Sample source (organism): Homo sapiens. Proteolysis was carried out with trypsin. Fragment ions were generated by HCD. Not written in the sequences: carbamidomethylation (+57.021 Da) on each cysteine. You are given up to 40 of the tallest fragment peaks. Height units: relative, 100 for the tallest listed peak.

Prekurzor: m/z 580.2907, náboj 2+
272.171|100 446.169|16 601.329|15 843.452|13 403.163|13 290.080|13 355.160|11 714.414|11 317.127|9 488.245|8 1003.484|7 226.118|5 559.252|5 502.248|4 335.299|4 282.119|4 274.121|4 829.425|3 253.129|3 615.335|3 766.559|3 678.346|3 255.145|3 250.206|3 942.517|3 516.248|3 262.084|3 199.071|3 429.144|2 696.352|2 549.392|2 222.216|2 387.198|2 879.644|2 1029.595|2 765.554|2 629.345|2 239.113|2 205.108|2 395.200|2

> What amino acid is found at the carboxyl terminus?
Arginine [R].

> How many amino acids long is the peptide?
9 residues in total.

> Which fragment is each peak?
255.145 = y2-NH3; 262.084 = CE-CO internal; 272.171 = y2; 290.080 = CE internal; 317.127 = b2; 387.198 = y3; 403.163 = CEL internal; 446.169 = b3; 488.245 = y4; 502.248 = y8 2+; 516.248 = CELL internal; 559.252 = b4; 601.329 = y5; 714.414 = y6; 843.452 = y7; 1003.484 = y8

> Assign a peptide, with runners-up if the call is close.
1. (carb)-LCELLTDPR - 0.99

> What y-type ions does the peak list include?
y2, y3, y4, y5, y6, y7 and y8.